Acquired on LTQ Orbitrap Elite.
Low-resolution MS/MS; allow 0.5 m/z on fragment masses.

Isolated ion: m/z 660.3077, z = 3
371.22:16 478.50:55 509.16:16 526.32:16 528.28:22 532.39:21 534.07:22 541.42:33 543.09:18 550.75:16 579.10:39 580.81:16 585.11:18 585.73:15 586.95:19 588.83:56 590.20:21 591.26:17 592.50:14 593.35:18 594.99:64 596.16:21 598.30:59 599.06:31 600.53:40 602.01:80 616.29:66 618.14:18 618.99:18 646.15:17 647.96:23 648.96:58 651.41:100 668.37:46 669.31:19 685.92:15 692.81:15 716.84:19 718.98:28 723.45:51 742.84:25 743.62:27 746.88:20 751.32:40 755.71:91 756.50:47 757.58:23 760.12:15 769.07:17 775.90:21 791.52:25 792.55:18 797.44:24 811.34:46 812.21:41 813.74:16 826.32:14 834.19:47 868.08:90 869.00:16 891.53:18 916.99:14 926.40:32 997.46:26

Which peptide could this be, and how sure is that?
RVDLS(+79.97)DEEAKETEHLK (prob. 98%)

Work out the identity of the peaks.
b3 at 371.22; y8++ at 478.50; y4 at 526.32; y9++ at 543.09; b5 at 651.41; b13-H3PO4++ at 742.84; b7-H3PO4 at 797.44; b14-H3PO4++ at 811.34; b15-H3PO4++ at 868.08; b15++ at 916.99; b9-H3PO4 at 997.46

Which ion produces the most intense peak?
Peak m/z 651.41 -> b5: the first 5 residues (RVDLS), charge 1+.

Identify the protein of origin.
DNA polymerase delta subunit 3 (Pold3, Q9EQ28), residues 302 to 317.

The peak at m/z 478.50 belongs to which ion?
m/z 478.50 is due to y8++, that is, the last 8 residues (AKETEHLK), charge 2+.

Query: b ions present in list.
b3, b5 and b15.